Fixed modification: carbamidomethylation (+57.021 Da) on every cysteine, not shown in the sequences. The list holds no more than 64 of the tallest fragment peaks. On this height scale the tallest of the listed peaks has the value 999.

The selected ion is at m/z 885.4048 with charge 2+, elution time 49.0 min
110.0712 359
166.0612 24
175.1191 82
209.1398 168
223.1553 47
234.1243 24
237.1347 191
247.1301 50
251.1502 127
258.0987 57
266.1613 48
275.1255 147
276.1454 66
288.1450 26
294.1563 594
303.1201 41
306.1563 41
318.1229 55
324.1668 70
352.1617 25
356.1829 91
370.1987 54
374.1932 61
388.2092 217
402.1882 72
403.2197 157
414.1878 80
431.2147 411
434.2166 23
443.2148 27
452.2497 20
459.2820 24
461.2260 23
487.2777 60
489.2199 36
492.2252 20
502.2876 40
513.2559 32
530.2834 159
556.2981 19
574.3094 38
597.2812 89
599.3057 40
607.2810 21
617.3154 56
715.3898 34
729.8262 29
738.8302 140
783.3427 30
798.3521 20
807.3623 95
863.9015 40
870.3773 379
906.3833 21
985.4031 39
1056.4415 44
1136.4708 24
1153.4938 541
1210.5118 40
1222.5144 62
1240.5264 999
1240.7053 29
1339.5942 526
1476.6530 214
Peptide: (+43.01)-LHHVSPADSGEYVCR (prob. 99%)
PTMs: carbamylation on the N-terminus
Molecular formula: C74H112N24O25S
Theoretical neutral mass: 1768.7951 Da
Matched intensity: 82%
From protein: Basement membrane-specific heparan sulfate proteoglycan core protein (HSPG2, P98160)
Position in protein: 2780-2794
Species: Homo sapiens
Precursor neutral mass: 1768.795 Da
Peaks accounted for: 175.1191 [y1], 434.2166 [y3], 597.2812 [y4], 783.3427 [y6], 870.3773 [y7], 985.4031 [y8], 1056.4415 [y9], 1153.4938 [y10], 1240.5264 [y11], 1339.5942 [y12], 1476.6530 [y13], 738.8302 [y13(2+)], 807.3623 [y14(2+)], 294.1563 [b2], 431.2147 [b3], 530.2834 [b4], 617.3154 [b5], 798.3521 [b14(2+)], 318.1229 [y2-17], 1136.4708 [y10-17], 1222.5144 [y11-18], 729.8262 [y13-18(2+)], 276.1454 [b2-18], 599.3057 [b5-18], 266.1613 [a2], 403.2197 [a3], 502.2876 [a4], 209.1398 [internal HV-28], 237.1347 [internal HV], 247.1301 [internal HH-28], 275.1255 [internal HH], 306.1563 [internal HVS-18], 324.1668 [internal HVS], 374.1932 [internal HHV], 461.2260 [internal HHVS], 110.0712 [H immonium]

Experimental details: Sample organism: Homo sapiens. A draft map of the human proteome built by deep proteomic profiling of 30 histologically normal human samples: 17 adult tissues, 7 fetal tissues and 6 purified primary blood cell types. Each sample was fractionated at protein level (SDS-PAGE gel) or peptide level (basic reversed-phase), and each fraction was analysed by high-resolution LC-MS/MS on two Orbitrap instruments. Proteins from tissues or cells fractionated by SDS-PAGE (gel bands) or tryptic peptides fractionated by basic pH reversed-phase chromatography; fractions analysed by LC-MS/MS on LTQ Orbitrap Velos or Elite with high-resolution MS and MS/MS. Conditions of this sample: clinical group: histologically normal; time: fetal; material: placenta; extract: basic reversed-phase peptide fractionation; method: basic reversed-phase fractionation, LTQ Orbitrap Elite; fraction: 16. The digest was prepared with trypsin. Fragment ions were generated by HCD.